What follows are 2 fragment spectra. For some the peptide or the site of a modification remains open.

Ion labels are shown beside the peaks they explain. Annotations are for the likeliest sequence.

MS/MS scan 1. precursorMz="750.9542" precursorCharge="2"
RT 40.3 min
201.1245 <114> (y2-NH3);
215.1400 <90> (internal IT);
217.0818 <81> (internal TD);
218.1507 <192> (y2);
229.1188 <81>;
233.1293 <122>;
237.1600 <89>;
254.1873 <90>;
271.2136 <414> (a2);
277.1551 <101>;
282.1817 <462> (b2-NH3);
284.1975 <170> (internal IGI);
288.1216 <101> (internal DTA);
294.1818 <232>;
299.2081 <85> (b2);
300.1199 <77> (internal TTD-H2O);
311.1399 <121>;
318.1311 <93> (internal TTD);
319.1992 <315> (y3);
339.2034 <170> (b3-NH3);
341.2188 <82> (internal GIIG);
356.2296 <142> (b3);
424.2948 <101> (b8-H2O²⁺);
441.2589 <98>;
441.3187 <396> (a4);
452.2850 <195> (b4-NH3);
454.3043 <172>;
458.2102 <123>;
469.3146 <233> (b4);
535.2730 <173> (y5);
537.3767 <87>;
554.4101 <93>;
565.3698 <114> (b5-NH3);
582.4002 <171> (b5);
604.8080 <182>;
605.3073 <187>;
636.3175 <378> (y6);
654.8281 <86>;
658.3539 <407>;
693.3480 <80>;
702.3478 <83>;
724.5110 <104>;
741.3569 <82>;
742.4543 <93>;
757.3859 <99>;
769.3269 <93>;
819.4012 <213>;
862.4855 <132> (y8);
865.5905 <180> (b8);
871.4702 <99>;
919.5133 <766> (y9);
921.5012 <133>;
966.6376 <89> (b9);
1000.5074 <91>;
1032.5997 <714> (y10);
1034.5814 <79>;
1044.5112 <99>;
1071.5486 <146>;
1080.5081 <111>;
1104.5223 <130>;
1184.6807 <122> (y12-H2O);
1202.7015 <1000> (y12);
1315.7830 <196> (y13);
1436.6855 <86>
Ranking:
* (cam)-KIGIIGLITTDTAK, 0.75
* K(cam)IGIIGLITTDTAK, 0.10

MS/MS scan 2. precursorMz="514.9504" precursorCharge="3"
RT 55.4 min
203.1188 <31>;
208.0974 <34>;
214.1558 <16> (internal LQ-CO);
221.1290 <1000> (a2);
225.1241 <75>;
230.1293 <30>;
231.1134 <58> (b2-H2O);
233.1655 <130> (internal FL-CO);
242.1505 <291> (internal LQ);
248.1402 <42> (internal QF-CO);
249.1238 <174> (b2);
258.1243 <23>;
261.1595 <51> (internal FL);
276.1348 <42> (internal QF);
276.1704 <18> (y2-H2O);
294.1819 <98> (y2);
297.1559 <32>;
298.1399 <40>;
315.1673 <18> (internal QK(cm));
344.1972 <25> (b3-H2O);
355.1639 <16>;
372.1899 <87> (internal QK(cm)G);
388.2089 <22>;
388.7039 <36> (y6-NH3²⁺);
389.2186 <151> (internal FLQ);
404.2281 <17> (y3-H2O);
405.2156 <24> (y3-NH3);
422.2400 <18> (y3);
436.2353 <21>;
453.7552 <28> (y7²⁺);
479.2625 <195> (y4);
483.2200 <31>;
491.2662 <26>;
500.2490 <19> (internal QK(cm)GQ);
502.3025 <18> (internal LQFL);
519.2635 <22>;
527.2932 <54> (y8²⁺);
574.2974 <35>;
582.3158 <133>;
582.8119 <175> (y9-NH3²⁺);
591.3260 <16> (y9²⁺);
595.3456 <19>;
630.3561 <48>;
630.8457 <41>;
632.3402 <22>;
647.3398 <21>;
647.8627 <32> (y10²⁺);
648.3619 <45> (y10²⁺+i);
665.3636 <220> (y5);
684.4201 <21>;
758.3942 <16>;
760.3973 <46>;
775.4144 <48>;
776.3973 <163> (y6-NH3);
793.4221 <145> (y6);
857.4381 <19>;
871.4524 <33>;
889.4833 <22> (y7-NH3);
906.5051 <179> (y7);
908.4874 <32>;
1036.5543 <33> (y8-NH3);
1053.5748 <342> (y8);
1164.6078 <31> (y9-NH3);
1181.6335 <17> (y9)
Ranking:
* TFLQFLQK(cm)GQFK, 0.75

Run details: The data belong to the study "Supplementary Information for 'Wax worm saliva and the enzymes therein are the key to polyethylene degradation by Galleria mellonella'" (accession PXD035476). The sample originates from Galleria mellonella. Sample conditions: material: saliva; time: larva; medium: beeswax. Proteolytic enzyme: trypsin. Acquisition was done on Q Exactive HF.